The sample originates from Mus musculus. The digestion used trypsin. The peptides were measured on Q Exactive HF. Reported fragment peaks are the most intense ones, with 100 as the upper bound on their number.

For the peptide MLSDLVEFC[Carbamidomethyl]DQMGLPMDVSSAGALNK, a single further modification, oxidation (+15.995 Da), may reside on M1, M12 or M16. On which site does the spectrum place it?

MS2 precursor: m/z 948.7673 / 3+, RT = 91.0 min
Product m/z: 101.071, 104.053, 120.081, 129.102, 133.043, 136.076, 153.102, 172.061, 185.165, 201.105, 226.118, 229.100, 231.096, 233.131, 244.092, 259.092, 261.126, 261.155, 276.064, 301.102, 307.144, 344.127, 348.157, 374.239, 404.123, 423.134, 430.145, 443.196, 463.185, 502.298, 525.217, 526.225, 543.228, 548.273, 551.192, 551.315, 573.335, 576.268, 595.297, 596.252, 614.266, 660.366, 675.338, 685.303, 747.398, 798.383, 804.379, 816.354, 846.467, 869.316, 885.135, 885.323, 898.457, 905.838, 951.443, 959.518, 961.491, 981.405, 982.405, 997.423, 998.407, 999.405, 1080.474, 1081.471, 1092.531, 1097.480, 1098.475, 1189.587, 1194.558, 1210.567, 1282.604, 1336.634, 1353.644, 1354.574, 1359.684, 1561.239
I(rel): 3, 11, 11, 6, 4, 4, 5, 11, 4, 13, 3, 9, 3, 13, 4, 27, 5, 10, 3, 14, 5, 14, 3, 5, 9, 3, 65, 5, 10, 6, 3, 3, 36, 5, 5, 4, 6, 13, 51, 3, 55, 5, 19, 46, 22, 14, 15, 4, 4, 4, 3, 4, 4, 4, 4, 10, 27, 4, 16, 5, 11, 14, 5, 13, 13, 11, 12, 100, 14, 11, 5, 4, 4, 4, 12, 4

Localization to M1 is in line with b_5 at 576.268, b_6 at 675.338 and b_7 at 804.379; localization to M12 is not. A modification at M1 accounts for y_12²⁺ at 595.297, b_6 at 675.338 and y_12 at 1189.587, whereas one at M16 does not. The modification is located at M1, i.e. M[Oxidation]LSDLVEFC[Carbamidomethyl]DQMGLPMDVSSAGALNK.

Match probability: 99%
Annotation: 101.07 Imm-Q; 104.05 Imm-M; 120.08 Imm-F; 129.10 y_1-H2O; 133.04 Imm-C(cam); 233.13 a_2; 261.13 b_2; 261.16 y_2; 344.13 PMD internal; 348.16 b_3; 374.24 y_3; 404.12 C[Carbamidomethyl]DQ internal; 423.13 FC[Carbamidomethyl]D internal; 443.20 PMDV internal; 463.19 b_4; 502.30 y_5; 548.27 a_5; 551.19 FC[Carbamidomethyl]DQ internal; 573.34 y_6; 576.27 b_5; 595.30 y_12²⁺; 660.37 y_7; 675.34 b_6; 747.40 y_8; 804.38 b_7; 846.47 y_9; 951.44 b_8; 961.49 y_10; 1092.53 y_11; 1189.59 y_12; 1354.57 b_11; 1359.68 y_14